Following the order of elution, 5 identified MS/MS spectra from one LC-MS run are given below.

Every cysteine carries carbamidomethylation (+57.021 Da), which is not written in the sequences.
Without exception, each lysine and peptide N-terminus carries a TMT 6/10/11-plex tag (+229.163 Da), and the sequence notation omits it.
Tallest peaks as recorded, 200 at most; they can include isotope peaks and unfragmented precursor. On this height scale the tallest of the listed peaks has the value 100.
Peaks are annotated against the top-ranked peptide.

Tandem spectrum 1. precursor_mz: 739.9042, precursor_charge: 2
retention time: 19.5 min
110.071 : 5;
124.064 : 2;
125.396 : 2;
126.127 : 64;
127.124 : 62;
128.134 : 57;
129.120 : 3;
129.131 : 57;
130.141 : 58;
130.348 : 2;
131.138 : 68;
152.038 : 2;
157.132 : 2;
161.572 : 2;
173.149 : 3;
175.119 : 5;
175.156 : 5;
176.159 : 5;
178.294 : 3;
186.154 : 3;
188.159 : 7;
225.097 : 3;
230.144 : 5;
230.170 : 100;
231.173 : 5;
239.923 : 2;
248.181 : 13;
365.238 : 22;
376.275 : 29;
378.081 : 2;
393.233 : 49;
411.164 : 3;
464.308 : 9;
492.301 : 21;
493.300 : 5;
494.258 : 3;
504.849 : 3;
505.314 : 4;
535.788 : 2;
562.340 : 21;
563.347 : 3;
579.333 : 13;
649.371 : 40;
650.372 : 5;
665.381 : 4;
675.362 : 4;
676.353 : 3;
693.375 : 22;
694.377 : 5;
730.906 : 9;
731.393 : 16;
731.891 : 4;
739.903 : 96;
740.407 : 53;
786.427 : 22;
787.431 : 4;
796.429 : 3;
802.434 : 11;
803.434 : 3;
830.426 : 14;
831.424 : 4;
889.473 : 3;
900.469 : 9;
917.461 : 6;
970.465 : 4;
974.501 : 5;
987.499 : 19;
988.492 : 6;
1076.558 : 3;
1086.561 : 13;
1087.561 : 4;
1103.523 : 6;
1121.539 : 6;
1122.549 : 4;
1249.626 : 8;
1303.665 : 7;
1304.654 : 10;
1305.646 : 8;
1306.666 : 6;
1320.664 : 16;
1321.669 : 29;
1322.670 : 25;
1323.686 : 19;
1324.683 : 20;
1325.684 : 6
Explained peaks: 376.28 is y(1) +K; 505.31 is y(2) +E; 562.34 is y(3) +G; 649.37 is y(4) +S; 786.43 is y(5) +H; 900.47 is y(6) +N; 987.50 is y(7) +S; 494.26 is y(7)++; 1086.56 is y(8) +V; 393.23 is b(1) +Y; 492.30 is b(2) +V; 579.33 is b(3) +S; 693.38 is b(4) +N; 830.43 is b(5) +H; 917.46 is b(6) +S; 974.50 is b(7) +G; 1103.52 is b(8) +E; 970.47 is y(7)-NH3; 675.36 is b(4)-H2O; 676.35 is b(4)-NH3; 365.24 is a(1); 464.31 is a(2); 665.38 is a(4); 802.43 is a(5); 889.47 is a(6); 730.91 is parent-H2O++; 731.39 is parent-NH3++; 739.90 is parent++; 225.10 is internal HS; 411.16 is internal HSGE; 110.07 is Imm-H; 230.17 is cleaved tag; 126.13 is reporter; 127.12 is reporter; 128.13 is reporter; 129.13 is reporter; 130.14 is reporter; 131.14 is reporter; 231.17 is cleaved tag isotope; 493.30 is b(2) isotope; 563.35 is y(3) isotope; 650.37 is y(4) isotope; 694.38 is b(4) isotope; 731.89 is parent-NH3++ isotope; 740.41 is parent++ isotope; 787.43 is y(5) isotope; 803.43 is a(5) isotope; 831.42 is b(5) isotope; 1087.56 is y(8) isotope
Candidate sequences:
1) YVSNHSGEK	near certain, 99%

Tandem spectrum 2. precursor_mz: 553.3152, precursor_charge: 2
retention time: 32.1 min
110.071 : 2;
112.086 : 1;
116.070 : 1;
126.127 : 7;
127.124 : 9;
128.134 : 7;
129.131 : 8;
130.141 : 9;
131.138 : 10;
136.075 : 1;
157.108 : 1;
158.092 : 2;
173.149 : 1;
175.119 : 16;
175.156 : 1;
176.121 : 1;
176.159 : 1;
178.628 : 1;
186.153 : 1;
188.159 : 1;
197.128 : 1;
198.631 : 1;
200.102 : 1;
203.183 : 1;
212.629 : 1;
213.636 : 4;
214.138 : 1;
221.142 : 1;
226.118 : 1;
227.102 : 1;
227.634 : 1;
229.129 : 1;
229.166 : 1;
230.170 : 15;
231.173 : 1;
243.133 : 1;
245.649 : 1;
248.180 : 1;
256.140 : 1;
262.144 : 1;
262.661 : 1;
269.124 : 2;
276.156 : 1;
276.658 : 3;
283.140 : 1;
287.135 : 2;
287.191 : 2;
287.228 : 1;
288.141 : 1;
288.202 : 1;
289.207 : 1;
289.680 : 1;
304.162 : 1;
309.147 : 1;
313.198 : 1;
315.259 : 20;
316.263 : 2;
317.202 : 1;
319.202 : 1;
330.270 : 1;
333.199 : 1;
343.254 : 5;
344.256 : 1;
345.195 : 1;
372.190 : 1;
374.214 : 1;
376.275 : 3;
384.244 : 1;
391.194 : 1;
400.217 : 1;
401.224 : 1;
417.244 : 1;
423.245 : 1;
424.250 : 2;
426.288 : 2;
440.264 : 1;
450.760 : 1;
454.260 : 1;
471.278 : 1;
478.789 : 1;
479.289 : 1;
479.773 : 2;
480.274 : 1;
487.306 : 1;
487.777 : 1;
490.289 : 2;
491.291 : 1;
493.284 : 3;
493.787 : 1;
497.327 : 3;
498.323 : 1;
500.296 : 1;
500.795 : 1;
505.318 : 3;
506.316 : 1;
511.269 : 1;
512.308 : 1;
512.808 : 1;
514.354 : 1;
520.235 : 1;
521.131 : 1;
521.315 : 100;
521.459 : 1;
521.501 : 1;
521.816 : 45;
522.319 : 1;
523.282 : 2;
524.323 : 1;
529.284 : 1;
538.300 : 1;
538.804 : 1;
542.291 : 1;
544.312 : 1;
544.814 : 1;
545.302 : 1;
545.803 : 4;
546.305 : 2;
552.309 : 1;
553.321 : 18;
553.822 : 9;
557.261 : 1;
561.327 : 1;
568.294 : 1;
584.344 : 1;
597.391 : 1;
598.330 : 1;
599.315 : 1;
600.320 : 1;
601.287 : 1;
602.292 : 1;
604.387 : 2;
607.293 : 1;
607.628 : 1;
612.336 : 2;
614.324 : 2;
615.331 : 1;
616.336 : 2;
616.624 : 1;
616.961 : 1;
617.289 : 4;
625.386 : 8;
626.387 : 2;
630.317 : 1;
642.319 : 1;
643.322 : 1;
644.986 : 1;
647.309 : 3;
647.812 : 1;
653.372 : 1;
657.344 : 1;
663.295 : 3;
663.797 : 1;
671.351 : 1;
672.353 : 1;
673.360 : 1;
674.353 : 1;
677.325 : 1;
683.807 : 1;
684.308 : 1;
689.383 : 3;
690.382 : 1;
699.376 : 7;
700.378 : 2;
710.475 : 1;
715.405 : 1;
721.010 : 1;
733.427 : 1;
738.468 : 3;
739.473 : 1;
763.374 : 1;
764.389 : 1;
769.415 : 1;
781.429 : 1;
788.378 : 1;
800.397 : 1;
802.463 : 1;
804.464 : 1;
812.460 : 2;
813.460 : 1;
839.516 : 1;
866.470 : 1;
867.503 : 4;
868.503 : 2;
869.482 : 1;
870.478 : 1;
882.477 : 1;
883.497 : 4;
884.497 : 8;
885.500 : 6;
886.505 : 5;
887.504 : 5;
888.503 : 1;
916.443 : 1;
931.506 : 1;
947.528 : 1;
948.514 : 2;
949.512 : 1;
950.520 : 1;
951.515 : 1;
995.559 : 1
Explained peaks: 175.12 is y(1) +R; 304.16 is y(2) +E; 417.24 is y(3) +I; 545.30 is y(4) +Q; 616.34 is y(5) +A; 763.37 is y(6) +M[Oxidation]; 343.25 is b(1) +I; 490.29 is b(2) +M[Oxidation]; 561.33 is b(3) +A; 689.38 is b(4) +Q; 802.46 is b(5) +I; 931.51 is b(6) +E; 157.11 is y(1)-H2O; 158.09 is y(1)-NH3; 287.14 is y(2)-NH3; 400.22 is y(3)-NH3; 598.33 is y(5)-H2O; 599.32 is y(5)-NH3; 699.38 is y(6)-CH4SO; 426.29 is b(2)-CH4SO; 497.33 is b(3)-CH4SO; 625.39 is b(4)-CH4SO; 672.35 is b(4)-NH3; 738.47 is b(5)-CH4SO; 315.26 is a(1); 521.32 is parent-CH4SO++; 544.31 is parent-H2O++; 112.09 is Imm-R-NH3; 230.17 is cleaved tag; 126.13 is reporter; 127.12 is reporter; 128.13 is reporter; 129.13 is reporter; 130.14 is reporter; 131.14 is reporter; 176.12 is y(1) isotope; 231.17 is cleaved tag isotope; 288.14 is y(2)-NH3 isotope; 316.26 is a(1) isotope; 344.26 is b(1) isotope; 401.22 is y(3)-NH3 isotope; 491.29 is b(2) isotope; 521.82 is parent-CH4SO++ isotope; 522.32 is parent-CH4SO++ 2nd isotope; 544.81 is parent-H2O++ isotope; 626.39 is b(4)-CH4SO isotope; 690.38 is b(4) isotope; 700.38 is y(6)-CH4SO isotope; 739.47 is b(5)-CH4SO isotope
Candidate sequences:
1) IM[Oxidation]AQIER	near certain, 99%
Probable co-eluting peptide: GHQLLTQEHVLR (3+, m/z 553.99): 288.20 is y(2); 424.25 is b(2); 552.31 is b(3); 653.37 is y(5); 781.43 is y(6); 882.48 is y(7); 995.56 is y(8)

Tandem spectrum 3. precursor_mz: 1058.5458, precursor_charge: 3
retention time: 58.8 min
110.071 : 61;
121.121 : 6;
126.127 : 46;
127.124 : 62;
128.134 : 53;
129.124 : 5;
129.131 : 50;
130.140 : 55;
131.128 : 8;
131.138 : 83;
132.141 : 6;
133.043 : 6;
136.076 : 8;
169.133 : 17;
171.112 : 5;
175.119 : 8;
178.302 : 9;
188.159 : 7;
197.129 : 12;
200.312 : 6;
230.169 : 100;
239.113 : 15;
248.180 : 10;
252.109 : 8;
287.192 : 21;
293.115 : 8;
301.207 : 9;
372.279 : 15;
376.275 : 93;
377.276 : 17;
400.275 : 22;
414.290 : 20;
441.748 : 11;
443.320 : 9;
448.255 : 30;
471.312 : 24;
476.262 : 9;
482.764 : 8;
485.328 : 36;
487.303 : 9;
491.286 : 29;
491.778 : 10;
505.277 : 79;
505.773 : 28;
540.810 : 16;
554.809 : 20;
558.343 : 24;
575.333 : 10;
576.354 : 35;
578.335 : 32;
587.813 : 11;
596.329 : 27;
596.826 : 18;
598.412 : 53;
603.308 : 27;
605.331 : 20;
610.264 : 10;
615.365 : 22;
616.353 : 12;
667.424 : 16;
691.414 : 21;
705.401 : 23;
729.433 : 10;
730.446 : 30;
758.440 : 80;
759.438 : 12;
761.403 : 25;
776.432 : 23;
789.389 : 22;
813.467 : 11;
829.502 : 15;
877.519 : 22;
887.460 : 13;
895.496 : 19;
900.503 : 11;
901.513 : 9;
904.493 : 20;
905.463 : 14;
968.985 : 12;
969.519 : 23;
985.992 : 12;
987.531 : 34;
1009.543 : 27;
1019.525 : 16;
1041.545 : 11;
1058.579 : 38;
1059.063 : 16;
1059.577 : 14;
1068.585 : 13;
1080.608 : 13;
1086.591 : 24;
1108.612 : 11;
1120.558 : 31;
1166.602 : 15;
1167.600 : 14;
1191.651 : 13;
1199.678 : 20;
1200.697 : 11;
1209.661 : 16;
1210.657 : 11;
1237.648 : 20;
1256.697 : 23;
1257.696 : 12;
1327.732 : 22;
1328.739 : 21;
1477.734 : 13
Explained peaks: 376.28 is y(1) +K; 578.34 is y(3) +SD; 691.41 is y(4) +L; 877.52 is y(6) +SV; 1166.60 is y(9) +SSD; 1237.65 is y(10) +A; 287.19 is b(1) +G; 400.28 is b(2) +I; 471.31 is b(3) +A; 558.34 is b(4) +S; 615.37 is b(5) +G; 813.47 is b(7) +PT; 900.50 is b(8) +S; 987.53 is b(9) +S; 1086.59 is b(10) +V; 1199.68 is b(11) +L; 1256.70 is b(12) +G; 1327.73 is b(13) +A; 968.99 is b(18)++; 969.52 is b(9)-H2O; 1068.59 is b(10)-H2O; 372.28 is a(2); 443.32 is a(3); 110.07 is Imm-H; 230.17 is cleaved tag; 126.13 is reporter; 127.12 is reporter; 128.13 is reporter; 129.13 is reporter; 130.14 is reporter; 131.14 is reporter; 132.14 is reporter isotope; 377.28 is y(1) isotope; 901.51 is b(8) isotope; 1167.60 is y(9) isotope; 1257.70 is b(12) isotope; 1328.74 is b(13) isotope
Candidate sequences:
1) GIASGPTSSVLGAHTENQASSDSVLSDK	near certain, 99%
Probable co-eluting peptide: AIALCHNVTPVYESNGVTDQAEAEK (3+, m/z 1058.88): 414.29 is b(2); 485.33 is b(3); 576.35 is y(3); 598.41 is b(4); 758.44 is b(5); 776.43 is y(5); 895.50 is b(6); 904.49 is y(6); 1009.54 is b(7); 1019.53 is y(7); 1108.61 is b(8); 1120.56 is y(8); 1209.66 is b(9); 1477.73 is y(12)

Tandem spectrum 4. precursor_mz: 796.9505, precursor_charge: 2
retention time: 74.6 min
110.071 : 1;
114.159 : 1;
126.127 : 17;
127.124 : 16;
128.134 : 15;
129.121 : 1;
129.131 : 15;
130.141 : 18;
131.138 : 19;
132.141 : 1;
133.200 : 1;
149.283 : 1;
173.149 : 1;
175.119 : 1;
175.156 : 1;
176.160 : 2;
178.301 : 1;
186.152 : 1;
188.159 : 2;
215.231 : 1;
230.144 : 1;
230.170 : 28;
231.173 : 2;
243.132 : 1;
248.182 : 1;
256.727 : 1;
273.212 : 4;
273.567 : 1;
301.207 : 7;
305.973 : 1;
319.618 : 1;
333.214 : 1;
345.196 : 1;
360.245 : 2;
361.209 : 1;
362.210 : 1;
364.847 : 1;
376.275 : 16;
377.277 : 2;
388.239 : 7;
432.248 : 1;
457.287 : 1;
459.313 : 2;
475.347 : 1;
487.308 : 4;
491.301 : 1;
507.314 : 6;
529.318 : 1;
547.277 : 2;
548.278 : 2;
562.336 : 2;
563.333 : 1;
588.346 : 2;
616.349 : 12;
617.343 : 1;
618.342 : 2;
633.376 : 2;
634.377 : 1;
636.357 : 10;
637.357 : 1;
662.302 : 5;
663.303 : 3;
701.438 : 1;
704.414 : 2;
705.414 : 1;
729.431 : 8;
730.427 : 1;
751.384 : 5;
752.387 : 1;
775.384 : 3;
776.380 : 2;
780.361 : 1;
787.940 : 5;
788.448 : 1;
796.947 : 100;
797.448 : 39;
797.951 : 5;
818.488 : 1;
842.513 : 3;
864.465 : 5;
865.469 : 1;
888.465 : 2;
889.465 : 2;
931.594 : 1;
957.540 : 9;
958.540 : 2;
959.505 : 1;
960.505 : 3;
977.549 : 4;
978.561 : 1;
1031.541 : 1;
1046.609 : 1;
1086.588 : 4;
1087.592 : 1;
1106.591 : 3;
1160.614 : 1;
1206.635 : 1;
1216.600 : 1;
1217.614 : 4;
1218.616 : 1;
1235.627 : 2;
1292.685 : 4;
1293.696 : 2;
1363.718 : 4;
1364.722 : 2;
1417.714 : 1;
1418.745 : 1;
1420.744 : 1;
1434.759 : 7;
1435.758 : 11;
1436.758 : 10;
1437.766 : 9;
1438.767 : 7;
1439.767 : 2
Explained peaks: 376.28 is y(1) +K; 507.31 is y(2) +M; 636.36 is y(3) +E; 751.38 is y(4) +D; 864.47 is y(5) +L; 977.55 is y(6) +L; 1106.59 is y(7) +E; 1292.69 is y(9) +SV; 301.21 is b(1) +A; 388.24 is b(2) +S; 487.31 is b(3) +V; 616.35 is b(4) +E; 729.43 is b(5) +L; 842.51 is b(6) +L; 957.54 is b(7) +D; 1086.59 is b(8) +E; 1217.61 is b(9) +M; 618.34 is y(3)-H2O; 273.21 is a(1); 360.25 is a(2); 459.31 is a(3); 701.44 is a(5); 787.94 is parent-H2O++; 796.95 is parent++; 243.13 is internal EL; 230.17 is cleaved tag; 126.13 is reporter; 127.12 is reporter; 128.13 is reporter; 129.13 is reporter; 130.14 is reporter; 131.14 is reporter; 132.14 is reporter isotope; 231.17 is cleaved tag isotope; 377.28 is y(1) isotope; 637.36 is y(3) isotope; 752.39 is y(4) isotope; 788.45 is parent-H2O++ isotope; 797.45 is parent++ isotope; 797.95 is parent++ 2nd isotope; 865.47 is y(5) isotope; 958.54 is b(7) isotope; 978.56 is y(6) isotope; 1087.59 is b(8) isotope; 1218.62 is b(9) isotope; 1293.70 is y(9) isotope
Candidate sequences:
1) ASVELLDEMK	near certain, 99%
Probable co-eluting peptide: MADDLLAAADK (2+, m/z 796.44): 432.25 is b(2); 491.30 is y(2); 547.28 is b(3); 562.34 is y(3); 633.38 is y(4); 662.30 is b(4); 704.41 is y(5); 775.38 is b(5); 888.47 is b(6); 959.51 is b(7); 1216.60 is b(10)

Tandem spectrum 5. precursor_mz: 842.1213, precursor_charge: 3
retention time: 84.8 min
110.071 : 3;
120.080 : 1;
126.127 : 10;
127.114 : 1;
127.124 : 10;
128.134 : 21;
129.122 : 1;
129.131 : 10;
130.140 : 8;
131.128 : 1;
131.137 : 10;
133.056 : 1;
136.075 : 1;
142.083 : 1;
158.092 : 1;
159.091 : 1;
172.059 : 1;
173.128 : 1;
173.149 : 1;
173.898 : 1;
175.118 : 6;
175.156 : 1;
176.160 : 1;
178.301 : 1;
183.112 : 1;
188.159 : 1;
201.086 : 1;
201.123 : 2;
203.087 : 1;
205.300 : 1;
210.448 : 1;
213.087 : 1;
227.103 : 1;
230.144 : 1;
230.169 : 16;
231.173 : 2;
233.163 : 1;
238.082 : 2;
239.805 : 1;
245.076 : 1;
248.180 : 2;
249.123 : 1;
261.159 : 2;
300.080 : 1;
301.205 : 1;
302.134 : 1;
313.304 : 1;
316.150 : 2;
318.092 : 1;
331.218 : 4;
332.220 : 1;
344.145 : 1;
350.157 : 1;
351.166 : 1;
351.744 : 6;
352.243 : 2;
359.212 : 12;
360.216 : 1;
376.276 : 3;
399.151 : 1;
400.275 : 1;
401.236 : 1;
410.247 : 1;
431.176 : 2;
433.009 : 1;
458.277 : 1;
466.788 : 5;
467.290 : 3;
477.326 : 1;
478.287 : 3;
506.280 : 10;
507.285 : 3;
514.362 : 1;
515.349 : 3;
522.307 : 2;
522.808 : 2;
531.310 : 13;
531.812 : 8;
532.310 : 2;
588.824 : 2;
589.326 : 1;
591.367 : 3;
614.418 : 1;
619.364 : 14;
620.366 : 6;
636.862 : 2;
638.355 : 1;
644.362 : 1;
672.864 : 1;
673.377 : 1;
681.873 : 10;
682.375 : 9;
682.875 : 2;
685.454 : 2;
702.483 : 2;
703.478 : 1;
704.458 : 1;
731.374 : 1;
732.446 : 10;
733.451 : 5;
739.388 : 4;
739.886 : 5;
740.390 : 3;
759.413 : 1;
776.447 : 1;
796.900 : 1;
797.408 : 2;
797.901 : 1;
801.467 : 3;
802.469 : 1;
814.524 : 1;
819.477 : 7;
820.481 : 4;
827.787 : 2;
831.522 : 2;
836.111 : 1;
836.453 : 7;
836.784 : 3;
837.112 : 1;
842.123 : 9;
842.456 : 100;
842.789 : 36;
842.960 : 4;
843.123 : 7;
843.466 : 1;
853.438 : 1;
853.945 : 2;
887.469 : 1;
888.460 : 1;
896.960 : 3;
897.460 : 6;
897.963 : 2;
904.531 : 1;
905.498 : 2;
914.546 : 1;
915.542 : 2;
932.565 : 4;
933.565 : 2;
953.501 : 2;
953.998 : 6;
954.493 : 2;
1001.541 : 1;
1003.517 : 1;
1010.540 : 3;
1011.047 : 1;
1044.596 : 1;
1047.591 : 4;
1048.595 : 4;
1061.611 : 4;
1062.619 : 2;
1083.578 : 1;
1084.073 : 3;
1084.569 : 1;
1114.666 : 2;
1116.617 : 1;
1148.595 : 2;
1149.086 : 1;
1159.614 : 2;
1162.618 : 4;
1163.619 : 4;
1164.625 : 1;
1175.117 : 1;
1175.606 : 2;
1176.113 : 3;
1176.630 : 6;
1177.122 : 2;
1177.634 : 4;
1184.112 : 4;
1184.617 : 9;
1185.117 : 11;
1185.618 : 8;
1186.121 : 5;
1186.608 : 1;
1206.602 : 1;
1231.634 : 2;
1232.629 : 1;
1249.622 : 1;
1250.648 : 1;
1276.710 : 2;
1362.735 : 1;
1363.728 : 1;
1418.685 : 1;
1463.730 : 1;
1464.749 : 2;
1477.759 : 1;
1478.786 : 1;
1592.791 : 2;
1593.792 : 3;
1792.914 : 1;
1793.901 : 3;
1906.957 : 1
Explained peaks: 175.12 is y(1) +R; 702.48 is y(4) +AVK; 351.74 is y(4)++; 831.52 is y(5) +E; 466.79 is y(6)++ +T; 1061.61 is y(7) +E; 531.31 is y(7)++; 1176.63 is y(8) +D; 588.82 is y(8)++; 638.36 is y(9)++ +V; 1362.74 is y(10) +S; 681.87 is y(10)++; 1477.76 is y(11) +D; 739.39 is y(11)++; 796.90 is y(12)++ +D; 853.44 is y(13)++ +L; 1792.91 is y(14) +S; 896.96 is y(14)++; 953.50 is y(15)++ +L; 1083.58 is y(17)++ +FL; 359.21 is b(1) +E; 506.28 is b(2) +F; 619.36 is b(3) +L; 732.45 is b(4) +L; 819.48 is b(5) +S; 932.57 is b(6) +L; 1047.59 is b(7) +D; 1162.62 is b(8) +D; 1463.73 is b(11) +SVD; 1592.79 is b(12) +E; 158.09 is y(1)-NH3; 514.36 is y(2)-H2O; 515.35 is y(2)-NH3; 614.42 is y(3)-NH3; 685.45 is y(4)-NH3; 915.54 is y(6)-NH3; 458.28 is y(6)-NH3++; 1044.60 is y(7)-NH3; 522.31 is y(7)-H2O++; 1159.61 is y(8)-NH3; 672.86 is y(10)-H2O++; 801.47 is b(5)-H2O; 914.55 is b(6)-H2O; 1231.63 is b(9)-H2O; 331.22 is a(1); 478.29 is a(2); 591.37 is a(3); 836.11 is parent-H2O+++; 836.45 is parent-NH3+++; 842.12 is parent+++; 173.13 is internal LS-CO; 183.11 is internal LS-H2O; 201.09 is internal EA; 201.12 is internal LS; 233.16 is internal FL-CO; 245.08 is internal DE; 261.16 is internal FL; 300.08 is internal DDS-H2O; 302.13 is internal DSV; 316.15 is internal SLD; 318.09 is internal DDS; 344.15 is internal LDD; 431.18 is internal SLDD; 120.08 is Imm-F; 230.17 is cleaved tag; 126.13 is reporter; 127.12 is reporter; 128.13 is reporter; 129.13 is reporter; 130.14 is reporter; 131.14 is reporter; 231.17 is cleaved tag isotope; 332.22 is a(1) isotope; 352.24 is y(4)++ isotope; 360.22 is b(1) isotope; 467.29 is y(6)++ isotope; 507.29 is b(2) isotope; 522.81 is y(7)-H2O++ isotope; 531.81 is y(7)++ isotope; 532.31 is y(7)++ 2nd isotope; 589.33 is y(8)++ isotope; 620.37 is b(3) isotope; 682.38 is y(10)++ isotope; 682.88 is y(10)++ 2nd isotope; 733.45 is b(4) isotope; 739.89 is y(11)++ isotope; 740.39 is y(11)++ 2nd isotope; 797.41 is y(12)++ isotope; 802.47 is b(5)-H2O isotope; 820.48 is b(5) isotope; 836.78 is parent-NH3+++ isotope; 837.11 is parent-NH3+++ 2nd isotope; 853.95 is y(13)++ isotope; 897.46 is y(14)++ isotope; 897.96 is y(14)++ 2nd isotope; 933.57 is b(6) isotope; 954.00 is y(15)++ isotope; 954.49 is y(15)++ 2nd isotope; 1048.60 is b(7) isotope; 1062.62 is y(7) isotope; 1163.62 is b(8) isotope; 1164.63 is b(8) 2nd isotope; 1177.63 is y(8) isotope; 1232.63 is b(9)-H2O isotope; 1363.73 is y(10) isotope; 1593.79 is b(12) isotope
Candidate sequences:
1) EFLLSLDDSVDETEAVKR	near certain, 99%

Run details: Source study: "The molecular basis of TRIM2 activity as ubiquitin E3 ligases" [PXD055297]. The study covers Homo sapiens and Mus musculus. Recorded for this sample: method: TMT isobaric labelling, high pH reversed-phase fractionation, nanoLC-MS/MS DDA; fraction: fraction 11. Digestion was done with trypsin. Fragmentation was done with HCD.